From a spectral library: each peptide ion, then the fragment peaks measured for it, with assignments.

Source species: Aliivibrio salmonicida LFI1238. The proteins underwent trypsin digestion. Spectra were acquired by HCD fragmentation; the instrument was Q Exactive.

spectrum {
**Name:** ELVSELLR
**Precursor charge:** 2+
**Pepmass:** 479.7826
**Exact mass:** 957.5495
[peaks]
68.596: I = 16
70.066: I = 96
72.081: I = 1000 "imm. V"
74.061: I = 14
84.045: I = 53 "imm. E-H2O"
84.081: I = 42
86.097: I = 560 "imm. L/I"
101.071: I = 13
102.055: I = 81 "a1"
104.053: I = 41
110.071: I = 28
112.087: I = 14 "imm. R-NH3"
113.071: I = 11
120.081: I = 172
129.066: I = 29
129.102: I = 45
130.086: I = 16
131.081: I = 12
136.076: I = 52
141.066: I = 30
143.118: I = 25
147.113: I = 20
156.113: I = 12
157.133: I = 12
158.092: I = 27 "y1-NH3"
159.113: I = 44 "int. VS-CO"
169.097: I = 23 "int. VS-H2O"
170.117: I = 16
175.119: I = 186 "y1"
183.113: I = 19
185.165: I = 38 "int. LV-CO"
187.108: I = 56 "int. VS"
189.087: I = 26 "int. SE-CO"
191.118: I = 18
197.128: I = 214
199.071: I = 25 "int. SE-H2O"
199.180: I = 51 "int. LL-CO"
201.123: I = 24
204.134: I = 12
207.113: I = 56
213.159: I = 14 "int. LV"
215.139: I = 528 "a2"
217.082: I = 58 "int. SE"
225.123: I = 100 "b2-H2O"
227.175: I = 22 "int. LL"
233.164: I = 11
235.107: I = 60
243.134: I = 182 "b2"
245.186: I = 26
249.159: I = 15
271.176: I = 35 "y2-NH3"
288.203: I = 72 "y2"
296.196: I = 40
298.140: I = 15
324.191: I = 35 "b3-H2O"
330.165: I = 30 "int. SEL"
384.260: I = 14 "y3-NH3"
393.213: I = 14
401.286: I = 132 "y3"
411.222: I = 12 "b4-H2O"
530.329: I = 92 "y4"
599.353: I = 16 "y5-H2O"
617.361: I = 344 "y5"
716.429: I = 126 "y6"
}
Reliability: 0.99

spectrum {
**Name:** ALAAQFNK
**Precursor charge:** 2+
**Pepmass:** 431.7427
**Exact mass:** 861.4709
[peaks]
69.034: I = 30
70.066: I = 37
72.081: I = 61
73.047: I = 36
75.000: I = 16
84.045: I = 35 "imm. Q-NH3"
84.081: I = 70 "imm. K-NH3"
86.097: I = 780 "imm. L/I"
87.056: I = 17 "imm. N"
91.058: I = 46
92.173: I = 20
98.985: I = 374
101.071: I = 167 "imm. Q"
104.053: I = 16
107.086: I = 19
110.072: I = 42
115.087: I = 35 "int. AA-CO"
119.086: I = 759
120.081: I = 32 "imm. F"
129.055: I = 37
129.066: I = 20
129.102: I = 189 "y1-H2O"
130.086: I = 55 "y1-NH3"
135.080: I = 272
143.082: I = 43 "int. AA"
143.118: I = 10
147.065: I = 24
147.113: I = 79 "y1"
157.133: I = 1000 "a2"
173.129: I = 19
185.128: I = 350 "b2"
200.103: I = 43 "int. AQ"
208.953: I = 108
210.950: I = 47
226.118: I = 25
243.145: I = 15 "y2-H2O"
244.129: I = 21 "y2-NH3"
256.165: I = 49 "b3"
261.155: I = 93 "y2"
271.140: I = 80 "int. AAQ"
276.135: I = 16 "int. QF"
281.138: I = 22
344.976: I = 47
355.069: I = 35
408.224: I = 75 "y3"
519.256: I = 23 "y4-NH3"
536.283: I = 18 "y4"
607.319: I = 41 "y5"
678.356: I = 104 "y6"
}
Reliability: 0.99

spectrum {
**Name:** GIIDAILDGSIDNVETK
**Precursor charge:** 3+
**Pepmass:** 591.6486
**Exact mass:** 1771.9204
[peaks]
129.102: I = 137 "y1-H2O"
130.086: I = 69 "y1-NH3"
133.061: I = 189
136.076: I = 59
143.118: I = 1000 "a2"
147.113: I = 153 "y1"
157.133: I = 151 "int. AI-CO"
171.113: I = 308 "b2"
173.128: I = 117 "int. SI-CO"
175.119: I = 58
183.113: I = 87 "int. SI-H2O"
185.092: I = 88
185.128: I = 112 "int. AI"
187.071: I = 112 "int. DA"
197.128: I = 61
199.180: I = 121 "int. II-CO"
201.123: I = 176 "int. SI"
211.144: I = 57
213.087: I = 297
227.175: I = 68 "int. II"
229.118: I = 465 "int. ID"
230.077: I = 181 "int. DN"
230.149: I = 68 "y2-H2O"
239.175: I = 71
244.093: I = 69
248.088: I = 106
248.160: I = 340 "y2"
255.134: I = 63
284.197: I = 96 "b3"
286.139: I = 70 "int. LDG"
300.155: I = 645 "int. IDA"
327.129: I = 90
328.114: I = 104
329.145: I = 86 "int. DNV"
342.202: I = 75 "int. IID"
343.161: I = 65 "int. IDN"
345.140: I = 440
355.161: I = 85
357.176: I = 279
358.213: I = 59
359.192: I = 228 "y3-H2O"
367.233: I = 82
368.218: I = 59
377.202: I = 185 "y3"
385.244: I = 120
399.223: I = 67 "b4"
413.239: I = 192 "int. IIDA"
442.266: I = 64 "a5"
470.261: I = 285 "b5"
476.272: I = 85 "y4"
478.301: I = 70
583.344: I = 129 "b6"
625.370: I = 86
705.340: I = 649 "y6"
724.437: I = 98
738.453: I = 100
818.424: I = 235 "y7"
837.521: I = 110
905.460: I = 69 "y8"
962.478: I = 181 "y9"
1059.497: I = 77 "y10-H2O"
1077.504: I = 204 "y10"
1172.584: I = 68 "y11-H2O"
1190.591: I = 126 "y11"
}
Reliability: 0.99

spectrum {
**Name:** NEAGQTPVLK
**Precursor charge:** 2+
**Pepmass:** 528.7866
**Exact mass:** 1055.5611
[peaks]
84.045: I = 152 "imm. E-H2O"
84.081: I = 414 "imm. K-NH3"
86.097: I = 687 "imm. L/I"
87.056: I = 427 "a1"
88.040: I = 667
92.173: I = 70
92.176: I = 61
101.071: I = 115 "imm. Q"
102.055: I = 440 "imm. E"
104.053: I = 87
110.071: I = 349
120.081: I = 656
129.066: I = 105
129.102: I = 565 "y1-H2O"
130.086: I = 224 "y1-NH3"
136.076: I = 195
147.113: I = 502 "y1"
157.061: I = 107
166.061: I = 167
169.133: I = 129
171.076: I = 146
175.119: I = 83
181.060: I = 180
181.097: I = 75
185.055: I = 187
186.087: I = 69
187.108: I = 67
193.097: I = 289
197.128: I = 165
198.087: I = 71
199.071: I = 423
207.124: I = 82
209.092: I = 82
216.098: I = 1000 "a2"
218.150: I = 98
219.149: I = 504
226.082: I = 545 "b2-H2O"
227.066: I = 191 "b2-NH3"
235.119: I = 450
244.092: I = 794 "b2"
244.165: I = 109
256.093: I = 94
260.196: I = 304 "y2"
281.077: I = 111
285.135: I = 66
298.103: I = 144 "b3-NH3"
301.187: I = 195
310.212: I = 133 "int. PVL"
315.129: I = 209 "b3"
341.687: I = 68
348.203: I = 116
357.208: I = 309
396.729: I = 114
405.734: I = 452
456.317: I = 601 "y4"
476.758: I = 64
496.815: I = 143
510.283: I = 78
557.365: I = 145 "y5"
576.349: I = 201
742.444: I = 302 "y7"
810.459: I = 80
813.481: I = 292 "y8"
952.508: I = 77
}
Reliability: 0.99